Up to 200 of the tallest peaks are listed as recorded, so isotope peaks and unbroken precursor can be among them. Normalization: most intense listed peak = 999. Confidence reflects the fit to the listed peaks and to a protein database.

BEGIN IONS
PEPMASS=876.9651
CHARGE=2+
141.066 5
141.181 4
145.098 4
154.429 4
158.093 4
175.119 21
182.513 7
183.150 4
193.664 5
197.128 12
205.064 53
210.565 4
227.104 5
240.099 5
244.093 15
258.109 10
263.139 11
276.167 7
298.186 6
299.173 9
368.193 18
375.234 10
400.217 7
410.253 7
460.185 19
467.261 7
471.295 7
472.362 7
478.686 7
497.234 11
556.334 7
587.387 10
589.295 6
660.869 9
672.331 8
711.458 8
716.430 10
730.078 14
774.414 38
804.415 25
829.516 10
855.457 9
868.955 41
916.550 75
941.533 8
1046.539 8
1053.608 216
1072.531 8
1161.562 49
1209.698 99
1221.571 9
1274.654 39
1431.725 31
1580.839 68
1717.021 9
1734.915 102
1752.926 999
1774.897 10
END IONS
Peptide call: TANEQGVHSLEVLVTR - strong
Elemental formula: C74H125N23O26
Mass error: -0.5 ppm
Explained intensity: 70%
Organism: Mus musculus
Peak identities:
- 1752.926: precursor
- 1053.608: y9
- 1209.698: y11
- 916.550: y8
- 1580.839: y14
- 175.119: y1
- 829.516: y7
- 716.430: y6
- 587.387: y5
- 375.234: y3
- 660.869: y12-NH3++
- 471.295: y4-NH3
- 276.167: y2
- 158.093: y1-NH3
- 145.098: a2

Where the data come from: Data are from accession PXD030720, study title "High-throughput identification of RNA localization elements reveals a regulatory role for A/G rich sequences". In terms of species, the sample is from Mus musculus. Experimental condition: material: RNA pull-down eluate from differentiated neuronal cell lysate; extract: desthiobiotinylated RNA affinity purification. Cleaved with trypsin. Instrument used: Q Exactive HF. Fragment m/z values are singly charged equivalents where a charge could be assigned, and as recorded otherwise.